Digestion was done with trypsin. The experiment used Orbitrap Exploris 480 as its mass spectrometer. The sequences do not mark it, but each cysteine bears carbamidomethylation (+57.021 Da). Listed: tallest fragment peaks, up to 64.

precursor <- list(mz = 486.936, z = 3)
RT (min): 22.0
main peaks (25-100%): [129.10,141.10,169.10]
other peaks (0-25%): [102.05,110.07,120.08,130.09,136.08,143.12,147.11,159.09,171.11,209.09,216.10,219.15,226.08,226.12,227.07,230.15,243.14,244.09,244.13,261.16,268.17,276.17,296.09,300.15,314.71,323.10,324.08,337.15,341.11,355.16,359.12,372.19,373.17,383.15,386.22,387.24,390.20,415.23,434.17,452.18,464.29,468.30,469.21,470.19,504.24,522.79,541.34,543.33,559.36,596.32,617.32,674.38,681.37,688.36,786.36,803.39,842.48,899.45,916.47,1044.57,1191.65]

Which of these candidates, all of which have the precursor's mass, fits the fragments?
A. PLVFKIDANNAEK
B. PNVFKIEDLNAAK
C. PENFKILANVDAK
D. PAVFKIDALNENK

It is D, PAVFKIDALNENK. Series b and y, matched ions: 2 for A, 2 for B, 4 for C and 18 for D.

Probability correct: 99%
Fragment annotation: 102.05 -> imm(E) | 120.08 -> imm(F) | 129.10 -> y(1)-H2O | 130.09 -> y(1)-NH3 | 141.10 -> a(2) | 143.12 -> int. AV-CO | 147.11 -> y(1) | 169.10 -> b(2) | 171.11 -> int. AV | 216.10 -> int. NE-CO | 226.08 -> int. NE-H2O | 243.14 -> y(2)-H2O | 244.09 -> int. NE | 244.13 -> y(2)-NH3 | 261.16 -> y(2) | 268.17 -> b(3) | 276.17 -> int. FK | 300.15 -> int. IDA | 372.19 -> y(3)-H2O | 373.17 -> y(3)-NH3 | 386.22 -> b(7)²⁺ | 387.24 -> a(4) | 390.20 -> y(3) | 415.23 -> b(4) | 504.24 -> y(4) | 522.79 -> y(9)²⁺ | 543.33 -> b(5) | 596.32 -> y(10)²⁺ | 617.32 -> y(5) | 681.37 -> y(12)²⁺ | 688.36 -> y(6) | 786.36 -> y(7)-NH3 | 803.39 -> y(7) | 842.48 -> b(8) | 899.45 -> y(8)-NH3 | 916.47 -> y(8) | 1044.57 -> y(9)